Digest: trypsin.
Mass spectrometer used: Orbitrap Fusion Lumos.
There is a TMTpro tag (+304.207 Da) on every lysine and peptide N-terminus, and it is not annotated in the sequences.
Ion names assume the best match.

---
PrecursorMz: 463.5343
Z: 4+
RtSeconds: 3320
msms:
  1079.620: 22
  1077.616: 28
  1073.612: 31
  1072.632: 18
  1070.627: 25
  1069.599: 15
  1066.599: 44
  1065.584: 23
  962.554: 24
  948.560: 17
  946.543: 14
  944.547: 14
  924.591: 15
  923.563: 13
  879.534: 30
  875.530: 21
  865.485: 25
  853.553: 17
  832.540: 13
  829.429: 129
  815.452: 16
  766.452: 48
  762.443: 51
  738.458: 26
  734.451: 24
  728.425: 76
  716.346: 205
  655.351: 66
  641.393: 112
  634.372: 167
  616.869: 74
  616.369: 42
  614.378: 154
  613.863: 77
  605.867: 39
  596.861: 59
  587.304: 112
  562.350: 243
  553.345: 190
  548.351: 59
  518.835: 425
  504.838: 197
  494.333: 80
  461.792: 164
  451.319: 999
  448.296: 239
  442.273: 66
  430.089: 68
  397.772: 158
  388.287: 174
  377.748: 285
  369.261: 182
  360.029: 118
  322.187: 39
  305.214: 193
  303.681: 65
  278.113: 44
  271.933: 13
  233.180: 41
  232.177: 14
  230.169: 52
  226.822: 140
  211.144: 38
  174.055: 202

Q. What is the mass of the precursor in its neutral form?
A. The neutral mass is 1850.108 Da, from (m/z − 1.00728) × 4.

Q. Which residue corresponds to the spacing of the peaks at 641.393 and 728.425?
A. For a gap of 87.032, the match is serine (S), with residue mass 87.032.

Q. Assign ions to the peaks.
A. 451.319 y1, 518.835 b4²⁺, 562.350 b5²⁺, 305.214 intact tag, 553.345 b5-H2O²⁺, 369.261 b1²⁺, 397.772 b2²⁺, 641.393 y2, 728.425 y3, 596.861 b6-H2O²⁺, 605.867 b6²⁺, 815.452 y4

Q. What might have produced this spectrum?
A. KGEISSW[+3.9949]K (90%)

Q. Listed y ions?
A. y1, y2, y3 and y4.

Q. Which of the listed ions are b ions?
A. b1, b2, b4, b5 and b6.

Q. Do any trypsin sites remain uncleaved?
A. n = 1; after K1.

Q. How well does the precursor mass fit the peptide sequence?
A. The calculated m/z comes out at 463.5344, for an error of -0.1 ppm.